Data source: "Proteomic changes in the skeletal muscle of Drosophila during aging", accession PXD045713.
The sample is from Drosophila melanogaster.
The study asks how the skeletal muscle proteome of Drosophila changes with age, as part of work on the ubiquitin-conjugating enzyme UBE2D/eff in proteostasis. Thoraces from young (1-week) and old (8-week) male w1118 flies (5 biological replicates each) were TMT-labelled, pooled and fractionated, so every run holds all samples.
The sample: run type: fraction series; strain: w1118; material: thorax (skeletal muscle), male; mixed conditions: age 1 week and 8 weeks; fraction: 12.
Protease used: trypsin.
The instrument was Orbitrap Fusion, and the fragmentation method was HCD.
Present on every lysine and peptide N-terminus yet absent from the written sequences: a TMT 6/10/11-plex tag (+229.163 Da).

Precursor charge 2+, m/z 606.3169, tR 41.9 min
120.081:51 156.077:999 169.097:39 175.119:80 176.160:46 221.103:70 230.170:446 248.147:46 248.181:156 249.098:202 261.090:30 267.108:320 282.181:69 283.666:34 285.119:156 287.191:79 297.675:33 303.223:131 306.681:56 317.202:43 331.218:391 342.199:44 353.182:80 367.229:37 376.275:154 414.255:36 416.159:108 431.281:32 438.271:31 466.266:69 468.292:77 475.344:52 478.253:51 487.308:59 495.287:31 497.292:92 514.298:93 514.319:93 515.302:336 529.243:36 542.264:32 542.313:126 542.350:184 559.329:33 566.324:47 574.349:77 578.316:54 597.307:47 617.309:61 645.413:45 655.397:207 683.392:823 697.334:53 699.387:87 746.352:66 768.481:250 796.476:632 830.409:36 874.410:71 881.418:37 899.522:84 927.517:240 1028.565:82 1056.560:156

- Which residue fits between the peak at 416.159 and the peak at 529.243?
  Subtraction gives 113.084, which matches the residue mass of leucine or isoleucine (L/I) (113.084).

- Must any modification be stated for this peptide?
  Modifications to report: none.

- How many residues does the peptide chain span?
  9 residues long.

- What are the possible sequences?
  TPSPALMEH, near certain, 99%

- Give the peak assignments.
  156.077 is y1, 683.392 is b5, 796.476 is b6, 230.170 is tag ion, 331.218 is b1, 515.302 is b3, 267.108 is y2-H2O, 768.481 is a6, 927.517 is b7, 655.397 is a5, 1056.560 is b8, 285.119 is y2, 303.223 is a1, 416.159 is y3, 497.292 is b3-H2O, 899.522 is a7, 1028.565 is a8, 353.182 is int. PSPA, 466.266 is int. PSPAL, 282.181 is int. PAL, 487.308 is a3, 697.334 is y6, 597.307 is p-H2O++, 169.097 is int. PA, 881.418 is y8, 529.243 is y4, 542.264 is int. PALME, 261.090 is int. ME

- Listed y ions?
  y1, y2, y3, y4, y6 and y8.

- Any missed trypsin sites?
  None.